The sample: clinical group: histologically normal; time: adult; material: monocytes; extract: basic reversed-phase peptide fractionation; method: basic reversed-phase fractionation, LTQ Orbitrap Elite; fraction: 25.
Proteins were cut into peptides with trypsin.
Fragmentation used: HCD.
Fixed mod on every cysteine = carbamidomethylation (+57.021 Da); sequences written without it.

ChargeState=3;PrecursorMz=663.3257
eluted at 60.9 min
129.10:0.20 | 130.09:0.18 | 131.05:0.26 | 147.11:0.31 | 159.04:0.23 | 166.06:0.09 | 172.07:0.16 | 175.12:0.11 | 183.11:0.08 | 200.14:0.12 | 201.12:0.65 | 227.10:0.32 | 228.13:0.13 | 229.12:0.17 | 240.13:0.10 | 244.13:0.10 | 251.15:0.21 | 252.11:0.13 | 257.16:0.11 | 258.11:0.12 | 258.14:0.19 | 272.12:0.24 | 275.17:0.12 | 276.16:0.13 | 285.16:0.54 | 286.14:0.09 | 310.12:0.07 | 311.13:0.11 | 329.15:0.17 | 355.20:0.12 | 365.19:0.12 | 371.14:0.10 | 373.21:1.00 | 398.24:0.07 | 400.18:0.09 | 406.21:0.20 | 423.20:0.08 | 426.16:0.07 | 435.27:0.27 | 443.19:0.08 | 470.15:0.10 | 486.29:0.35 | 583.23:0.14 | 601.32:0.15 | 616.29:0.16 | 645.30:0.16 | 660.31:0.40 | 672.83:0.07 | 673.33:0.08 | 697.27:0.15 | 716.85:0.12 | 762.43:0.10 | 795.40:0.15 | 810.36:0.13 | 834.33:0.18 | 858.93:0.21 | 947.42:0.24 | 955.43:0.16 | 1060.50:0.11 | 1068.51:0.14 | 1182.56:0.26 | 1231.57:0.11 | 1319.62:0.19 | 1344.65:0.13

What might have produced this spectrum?
(carb)-DLGNIIHNLCGHDLPEK
Estimated confidence: 0.99

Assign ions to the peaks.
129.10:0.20 y1-H2O | 130.09:0.18 y1-NH3 | 131.05:0.26 a1 | 147.11:0.31 y1 | 159.04:0.23 b1 | 166.06:0.09 unknown | 172.07:0.16 GN internal | 175.12:0.11 unknown | 183.11:0.08 unknown | 200.14:0.12 NI-CO internal | 201.12:0.65 DL-CO internal | 227.10:0.32 PE internal | 228.13:0.13 NI internal | 229.12:0.17 DL internal | 240.13:0.10 unknown | 244.13:0.10 a2 | 251.15:0.21 IH internal | 252.11:0.13 HN internal | 257.16:0.11 unknown | 258.11:0.12 unknown | 258.14:0.19 y2-H2O | 272.12:0.24 b2 | 275.17:0.12 unknown | 276.16:0.13 y2 | 285.16:0.54 LGN internal | 286.14:0.09 unknown | 310.12:0.07 GHD internal | 311.13:0.11 b3-H2O | 329.15:0.17 b3 | 355.20:0.12 y3-H2O | 365.19:0.12 IHN internal | 371.14:0.10 unknown | 373.21:1.00 y3 | 398.24:0.07 LGNI internal | 400.18:0.09 unknown | 406.21:0.20 unknown | 423.20:0.08 GHDL internal | 426.16:0.07 b4-NH3 | 435.27:0.27 unknown | 443.19:0.08 b4 | 470.15:0.10 CGHD internal | 486.29:0.35 y4 | 583.23:0.14 unknown | 601.32:0.15 y5 | 616.29:0.16 unknown | 645.30:0.16 unknown | 660.31:0.40 y11 2+ | 672.83:0.07 unknown | 673.33:0.08 unknown | 697.27:0.15 unknown | 716.85:0.12 y12 2+ | 762.43:0.10 unknown | 795.40:0.15 y7 | 810.36:0.13 unknown | 834.33:0.18 unknown | 858.93:0.21 y15 2+ | 947.42:0.24 unknown | 955.43:0.16 y8 | 1060.50:0.11 unknown | 1068.51:0.14 y9 | 1182.56:0.26 y10 | 1231.57:0.11 unknown | 1319.62:0.19 y11 | 1344.65:0.13 unknown

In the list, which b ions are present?
b1, b2, b3 and b4.

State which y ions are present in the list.
y1, y2, y3, y4, y5, y7, y8, y9, y10, y11, y12 and y15.

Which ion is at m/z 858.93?
Ion y15 2+ is the peak at m/z 858.93: the last 15 residues (GNIIHNLCGHDLPEK), charge 2+.